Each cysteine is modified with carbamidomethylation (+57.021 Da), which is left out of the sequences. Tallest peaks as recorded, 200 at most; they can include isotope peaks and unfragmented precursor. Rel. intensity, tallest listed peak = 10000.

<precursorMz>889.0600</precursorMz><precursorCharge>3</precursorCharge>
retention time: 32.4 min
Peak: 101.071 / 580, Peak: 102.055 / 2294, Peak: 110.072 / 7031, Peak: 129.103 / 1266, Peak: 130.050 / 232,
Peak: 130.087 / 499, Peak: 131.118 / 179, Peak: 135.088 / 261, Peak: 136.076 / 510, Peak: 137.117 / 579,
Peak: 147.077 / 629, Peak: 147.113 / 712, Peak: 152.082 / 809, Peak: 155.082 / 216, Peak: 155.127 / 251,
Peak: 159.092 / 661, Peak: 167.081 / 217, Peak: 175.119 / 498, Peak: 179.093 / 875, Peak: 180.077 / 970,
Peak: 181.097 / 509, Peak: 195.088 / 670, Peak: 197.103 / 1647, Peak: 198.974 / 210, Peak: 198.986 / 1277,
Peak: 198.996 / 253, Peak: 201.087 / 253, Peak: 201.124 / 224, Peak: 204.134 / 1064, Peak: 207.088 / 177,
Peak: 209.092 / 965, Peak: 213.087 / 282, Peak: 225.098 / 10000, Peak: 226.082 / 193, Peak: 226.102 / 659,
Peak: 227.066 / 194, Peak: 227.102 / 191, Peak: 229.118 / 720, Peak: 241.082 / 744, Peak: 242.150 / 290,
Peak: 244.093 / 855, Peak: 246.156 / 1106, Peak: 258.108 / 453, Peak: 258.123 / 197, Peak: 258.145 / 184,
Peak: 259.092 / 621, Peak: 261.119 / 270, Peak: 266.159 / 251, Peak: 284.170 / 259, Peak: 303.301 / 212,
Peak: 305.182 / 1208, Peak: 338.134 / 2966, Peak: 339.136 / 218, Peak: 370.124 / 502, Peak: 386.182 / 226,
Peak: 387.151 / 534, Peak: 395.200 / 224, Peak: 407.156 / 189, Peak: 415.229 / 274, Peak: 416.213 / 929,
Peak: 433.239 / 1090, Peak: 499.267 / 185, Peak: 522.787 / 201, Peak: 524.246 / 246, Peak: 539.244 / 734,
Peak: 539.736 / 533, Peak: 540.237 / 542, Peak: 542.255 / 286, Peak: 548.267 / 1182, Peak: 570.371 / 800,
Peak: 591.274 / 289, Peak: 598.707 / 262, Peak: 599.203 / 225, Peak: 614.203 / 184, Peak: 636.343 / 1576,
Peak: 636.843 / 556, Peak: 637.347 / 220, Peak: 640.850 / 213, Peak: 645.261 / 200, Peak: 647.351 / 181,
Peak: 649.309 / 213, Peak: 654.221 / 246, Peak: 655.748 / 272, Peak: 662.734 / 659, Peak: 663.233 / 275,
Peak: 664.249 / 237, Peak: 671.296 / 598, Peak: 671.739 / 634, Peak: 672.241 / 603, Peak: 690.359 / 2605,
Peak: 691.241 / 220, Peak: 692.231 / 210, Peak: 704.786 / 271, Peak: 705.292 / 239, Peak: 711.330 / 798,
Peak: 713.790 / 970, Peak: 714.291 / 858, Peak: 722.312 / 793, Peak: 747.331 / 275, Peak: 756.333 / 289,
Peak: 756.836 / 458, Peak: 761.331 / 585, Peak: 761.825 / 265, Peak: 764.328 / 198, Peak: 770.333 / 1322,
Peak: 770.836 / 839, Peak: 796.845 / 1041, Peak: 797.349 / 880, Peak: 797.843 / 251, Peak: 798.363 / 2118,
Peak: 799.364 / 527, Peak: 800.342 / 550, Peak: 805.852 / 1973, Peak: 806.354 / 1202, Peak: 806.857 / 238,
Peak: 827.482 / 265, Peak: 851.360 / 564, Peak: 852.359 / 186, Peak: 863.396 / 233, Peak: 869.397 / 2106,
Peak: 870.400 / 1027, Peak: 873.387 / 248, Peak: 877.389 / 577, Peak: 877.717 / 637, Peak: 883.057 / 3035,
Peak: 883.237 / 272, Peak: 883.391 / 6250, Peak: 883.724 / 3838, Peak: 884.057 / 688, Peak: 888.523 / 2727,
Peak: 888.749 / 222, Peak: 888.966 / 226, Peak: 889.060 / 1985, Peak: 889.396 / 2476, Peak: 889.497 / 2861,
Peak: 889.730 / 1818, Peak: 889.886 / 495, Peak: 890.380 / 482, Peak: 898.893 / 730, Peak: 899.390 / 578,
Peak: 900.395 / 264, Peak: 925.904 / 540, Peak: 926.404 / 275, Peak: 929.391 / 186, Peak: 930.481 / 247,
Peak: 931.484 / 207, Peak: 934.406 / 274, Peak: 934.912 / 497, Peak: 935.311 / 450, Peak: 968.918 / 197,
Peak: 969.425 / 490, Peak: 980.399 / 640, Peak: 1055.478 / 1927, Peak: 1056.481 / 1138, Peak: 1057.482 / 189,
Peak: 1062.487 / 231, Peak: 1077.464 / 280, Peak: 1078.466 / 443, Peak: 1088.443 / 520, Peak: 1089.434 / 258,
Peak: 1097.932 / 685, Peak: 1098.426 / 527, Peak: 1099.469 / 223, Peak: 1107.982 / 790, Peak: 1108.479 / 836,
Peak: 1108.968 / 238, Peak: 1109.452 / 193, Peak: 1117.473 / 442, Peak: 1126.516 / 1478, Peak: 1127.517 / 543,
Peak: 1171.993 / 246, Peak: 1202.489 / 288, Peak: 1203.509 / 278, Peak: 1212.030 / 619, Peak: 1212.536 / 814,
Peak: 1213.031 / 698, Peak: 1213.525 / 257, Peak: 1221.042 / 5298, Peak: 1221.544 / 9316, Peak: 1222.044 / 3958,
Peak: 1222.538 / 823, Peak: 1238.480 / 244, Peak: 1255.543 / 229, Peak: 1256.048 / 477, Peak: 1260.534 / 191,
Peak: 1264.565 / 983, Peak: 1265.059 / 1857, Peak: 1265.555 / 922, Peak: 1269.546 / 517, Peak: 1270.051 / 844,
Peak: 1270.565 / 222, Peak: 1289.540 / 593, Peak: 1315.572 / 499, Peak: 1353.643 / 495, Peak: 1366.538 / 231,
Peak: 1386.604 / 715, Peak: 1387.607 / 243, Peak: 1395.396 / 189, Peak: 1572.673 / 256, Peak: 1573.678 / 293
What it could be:
#1 HSPESSRGQCGENLAWASYDQTGK: secure
Mods: only the fixed ones
Formula: C110H165N35O41S
Calculated monoisotopic mass: 2664.1623 Da
Bonds covered: 14 of 23
From protein: Golgi-associated plant pathogenesis-related protein 1 (GLIPR2, Q9H4G4)
Location: 54-77
Taxon: Homo sapiens
Order taken from the database: P3-E12
Annotation:
imm(Q): 101.071
imm(E): 102.055
imm(H): 110.072
y1-H2O: 129.103
y1-NH3: 130.087
imm(Y): 136.076
y1: 147.113
imm(W): 159.092
a2: 197.103
y2: 204.134
b2-H2O: 207.088
PE-H2O internal: 209.092
b2: 225.098
EN-H2O internal: 226.082
b2 M+1: 226.102
PE internal: 227.102
EN internal: 244.093
AW internal: 258.123
y3: 305.182
YDQ internal: 407.156
y4-H2O: 415.229
y4-NH3: 416.213
y4: 433.239
y5: 548.267
b13-H2O++: 704.786
b13-H2O++ M+1: 705.292
y6: 711.330
b13++: 713.790
b13++ M+1: 714.291
b14-H2O++: 761.331
b7-NH3: 764.328
b14++: 770.333
b14++ M+1: 770.836
b15-H2O++: 796.845
b15-H2O++ M+1: 797.349
b15-H2O++ M+2: 797.843
y7: 798.363
y7 M+1: 799.364
b15++: 805.852
b15++ M+1: 806.354
b15++ M+2: 806.857
y8: 869.397
y8 M+1: 870.400
prec-H2O+++: 883.057
prec-NH3+++: 883.391
prec-NH3+++ M+1: 883.724
prec-NH3+++ M+2: 884.057
prec+++: 889.060
prec+++ M+1: 889.396
prec+++ M+2: 889.730
b16++: 898.893
b16++ M+1: 899.390
b17-NH3++: 925.904
b17-NH3++ M+1: 926.404
b17++: 934.406
b17++ M+1: 934.912
b18-H2O++: 968.918
y9: 1055.478
y9 M+1: 1056.481
y9 M+2: 1057.482
b10-NH3: 1109.452
y10: 1126.516
y10 M+1: 1127.517
b21-H2O++: 1171.993
y22-H2O++: 1212.030
y22-H2O++ M+1: 1212.536
y22-H2O++ M+2: 1213.031
y22-H2O++ M+3: 1213.525
y22++: 1221.042
y22++ M+1: 1221.544
y22++ M+2: 1222.044
y22++ M+3: 1222.538
y23-H2O++: 1255.543
y23-NH3++: 1256.048
y23++: 1264.565
y23++ M+1: 1265.059
y23++ M+2: 1265.555
y12: 1353.643

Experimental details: The sample derives from Homo sapiens. Conditions of this sample: strain: HEK293; material: cells; extract: total proteome; method: SILAC labelling; fraction: 04. Protein cleavage by trypsin. The peptide ions were fragmented by HCD.